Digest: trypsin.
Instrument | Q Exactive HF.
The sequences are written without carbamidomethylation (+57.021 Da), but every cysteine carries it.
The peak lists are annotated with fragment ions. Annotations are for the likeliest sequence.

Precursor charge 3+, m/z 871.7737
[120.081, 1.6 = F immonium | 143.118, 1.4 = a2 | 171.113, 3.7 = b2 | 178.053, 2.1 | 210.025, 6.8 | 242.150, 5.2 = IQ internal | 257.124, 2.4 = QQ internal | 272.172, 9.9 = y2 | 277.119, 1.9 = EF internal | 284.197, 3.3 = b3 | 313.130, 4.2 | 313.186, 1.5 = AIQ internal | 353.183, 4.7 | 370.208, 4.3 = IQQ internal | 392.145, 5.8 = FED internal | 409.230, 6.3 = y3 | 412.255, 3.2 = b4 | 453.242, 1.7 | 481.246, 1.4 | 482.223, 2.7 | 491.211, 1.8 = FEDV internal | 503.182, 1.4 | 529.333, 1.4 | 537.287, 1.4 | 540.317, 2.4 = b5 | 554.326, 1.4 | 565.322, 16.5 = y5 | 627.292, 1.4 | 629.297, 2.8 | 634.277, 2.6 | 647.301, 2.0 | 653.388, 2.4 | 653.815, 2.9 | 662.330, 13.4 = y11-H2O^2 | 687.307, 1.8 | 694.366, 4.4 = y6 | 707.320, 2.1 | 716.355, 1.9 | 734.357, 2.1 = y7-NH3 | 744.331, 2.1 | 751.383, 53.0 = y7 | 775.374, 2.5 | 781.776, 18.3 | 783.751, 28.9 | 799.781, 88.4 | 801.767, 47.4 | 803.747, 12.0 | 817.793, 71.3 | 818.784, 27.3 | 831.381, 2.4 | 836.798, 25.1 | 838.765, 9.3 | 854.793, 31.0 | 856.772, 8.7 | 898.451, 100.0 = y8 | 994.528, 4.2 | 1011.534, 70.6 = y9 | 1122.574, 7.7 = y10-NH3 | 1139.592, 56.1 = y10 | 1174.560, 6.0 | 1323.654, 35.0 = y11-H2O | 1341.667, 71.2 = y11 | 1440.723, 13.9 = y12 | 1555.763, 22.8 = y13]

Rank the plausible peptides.
VAIQQLEFEDVW[+15.9949]QLFGEGVHPR
Estimated confidence: 90%

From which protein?
Betaine lipid synthase (BTA1, Q6DN05), residues 355 to 376.

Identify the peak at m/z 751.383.
The m/z 751.383 peak is y7, meaning the last 7 residues (GEGVHPR), charge 1+.